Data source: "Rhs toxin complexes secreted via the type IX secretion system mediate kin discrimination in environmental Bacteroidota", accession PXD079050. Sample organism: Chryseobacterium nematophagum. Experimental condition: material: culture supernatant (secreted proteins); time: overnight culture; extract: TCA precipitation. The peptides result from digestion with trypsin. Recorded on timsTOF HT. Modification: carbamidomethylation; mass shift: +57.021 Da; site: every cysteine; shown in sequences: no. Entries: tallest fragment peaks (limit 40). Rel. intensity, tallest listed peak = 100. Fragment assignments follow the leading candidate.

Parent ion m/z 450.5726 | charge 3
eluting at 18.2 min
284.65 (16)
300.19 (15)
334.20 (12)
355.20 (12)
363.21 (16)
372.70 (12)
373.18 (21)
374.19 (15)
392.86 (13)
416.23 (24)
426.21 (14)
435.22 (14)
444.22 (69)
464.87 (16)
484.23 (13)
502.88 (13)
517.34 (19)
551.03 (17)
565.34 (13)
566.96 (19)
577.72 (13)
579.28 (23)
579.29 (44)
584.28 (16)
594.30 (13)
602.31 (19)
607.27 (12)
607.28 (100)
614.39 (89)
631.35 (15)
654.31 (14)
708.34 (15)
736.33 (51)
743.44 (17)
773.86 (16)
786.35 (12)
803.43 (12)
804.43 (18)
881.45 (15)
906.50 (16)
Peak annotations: 517.34: y4+; 614.39: y5+; 743.44: y6+; 906.50: y7+; 373.18: b3+; 444.22: b4+; 607.28: b5+; 736.33: b6+; 602.31: b10++; 363.21: y6-H2O++; 426.21: b4-H2O+; 416.23: a4+; 579.29: a5+
Peptide call: RDTAYEPIEKK
Certainty: very high
Modifications: none
Molecular formula: C59H96N16O20
Error: -2.0 ppm
Share of listed intensity explained: 56%
Cleavages seen: 6 of 10
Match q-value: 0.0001
Protein's organism: Chryseobacterium nematophagum
Residues whose order the peaks leave open: R1-T3, I8-K10